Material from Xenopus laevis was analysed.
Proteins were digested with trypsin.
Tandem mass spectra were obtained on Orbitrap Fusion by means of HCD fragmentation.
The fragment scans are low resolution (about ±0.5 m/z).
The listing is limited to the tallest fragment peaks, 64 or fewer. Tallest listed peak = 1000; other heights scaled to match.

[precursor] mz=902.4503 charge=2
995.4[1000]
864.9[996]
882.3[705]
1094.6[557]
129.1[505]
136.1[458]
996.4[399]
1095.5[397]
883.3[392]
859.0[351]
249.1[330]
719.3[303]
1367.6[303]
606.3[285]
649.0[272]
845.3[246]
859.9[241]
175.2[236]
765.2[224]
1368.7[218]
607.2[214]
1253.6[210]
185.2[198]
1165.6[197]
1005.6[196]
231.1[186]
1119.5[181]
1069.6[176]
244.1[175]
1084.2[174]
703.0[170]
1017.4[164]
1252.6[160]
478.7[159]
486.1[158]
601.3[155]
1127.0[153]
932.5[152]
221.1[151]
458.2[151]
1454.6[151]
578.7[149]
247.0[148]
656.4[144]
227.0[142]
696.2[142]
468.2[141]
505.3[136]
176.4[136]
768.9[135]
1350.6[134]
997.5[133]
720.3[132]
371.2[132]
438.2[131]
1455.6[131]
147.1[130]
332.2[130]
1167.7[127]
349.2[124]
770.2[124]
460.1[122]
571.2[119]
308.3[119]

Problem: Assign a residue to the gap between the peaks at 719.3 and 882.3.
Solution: The gap is 163.0, which matches tyrosine (Y), residue mass 163.1.

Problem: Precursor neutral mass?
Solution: From (m/z − 1.00728) × 2 we get 1802.886 Da.

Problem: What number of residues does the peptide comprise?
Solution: Length: 16 residues.

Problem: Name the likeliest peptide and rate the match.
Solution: FTTSDSAVIYITCNLR - 99%

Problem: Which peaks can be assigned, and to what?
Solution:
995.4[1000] y(8)
864.9[996] none
882.3[705] y(7)
1094.6[557] y(9)
129.1[505] none
136.1[458] Imm-Y
996.4[399] y(8) M+1
1095.5[397] y(9) M+1
883.3[392] y(7) M+1
859.0[351] none
249.1[330] b(2)
719.3[303] y(6)
1367.6[303] y(12)
606.3[285] y(5)
649.0[272] none
845.3[246] none
859.9[241] none
175.2[236] y(1)
765.2[224] none
1368.7[218] y(12) M+1
607.2[214] none
1253.6[210] none
185.2[198] none
1165.6[197] y(10)
1005.6[196] none
231.1[186] b(2)-18
1119.5[181] none
1069.6[176] none
244.1[175] none
1084.2[174] none
703.0[170] none
1017.4[164] none
1252.6[160] y(11)
478.7[159] none
486.1[158] none
601.3[155] none
1127.0[153] none
932.5[152] none
221.1[151] a(2)
458.2[151] none
1454.6[151] y(13)
578.7[149] none
247.0[148] none
656.4[144] none
227.0[142] none
696.2[142] none
468.2[141] none
505.3[136] y(4)
176.4[136] none
768.9[135] none
1350.6[134] none
997.5[133] none
720.3[132] y(6) M+1
371.2[132] none
438.2[131] none
1455.6[131] y(13) M+1
147.1[130] none
332.2[130] none
1167.7[127] none
349.2[124] none
770.2[124] none
460.1[122] none
571.2[119] none
308.3[119] none

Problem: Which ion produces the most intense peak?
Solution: m/z 995.4 = y(8); the last 8 residues (IYITCNLR), charge 1+.

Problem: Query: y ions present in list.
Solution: y1, y4, y5, y6, y7, y8, y9, y10, y11, y12 and y13.